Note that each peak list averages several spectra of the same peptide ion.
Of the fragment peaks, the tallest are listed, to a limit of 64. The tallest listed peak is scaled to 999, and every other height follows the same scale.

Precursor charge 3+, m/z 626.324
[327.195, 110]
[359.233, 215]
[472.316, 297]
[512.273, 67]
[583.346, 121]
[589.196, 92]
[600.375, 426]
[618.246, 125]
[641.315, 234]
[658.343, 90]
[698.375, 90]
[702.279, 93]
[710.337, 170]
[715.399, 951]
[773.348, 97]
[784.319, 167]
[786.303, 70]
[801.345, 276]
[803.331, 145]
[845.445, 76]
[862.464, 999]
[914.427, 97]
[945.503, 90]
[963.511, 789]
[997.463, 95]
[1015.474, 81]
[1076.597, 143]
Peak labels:
mz,ion
327.20,b3
359.23,y3
472.32,y4
512.27,b6
583.35,y5-NH3
600.38,y5
641.32,b7
698.38,y6-NH3
715.40,y6
773.35,a8
784.32,b8-NH3
801.35,b8
845.45,y7-NH3
862.46,y7
914.43,b9
945.50,y8-H2O
963.51,y8
997.46,b10-H2O
1015.47,b10
1076.60,y9
Hits:
1. IVNAGGEC(cam)LTFDQLALR - 0.99
Elemental formula: C81H133N23O26S; Theoretical neutral mass: 1875.9513 Da; Bonds covered: 10 of 16

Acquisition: The biological material was derived from Zea mays. Fragment ions were generated by CID.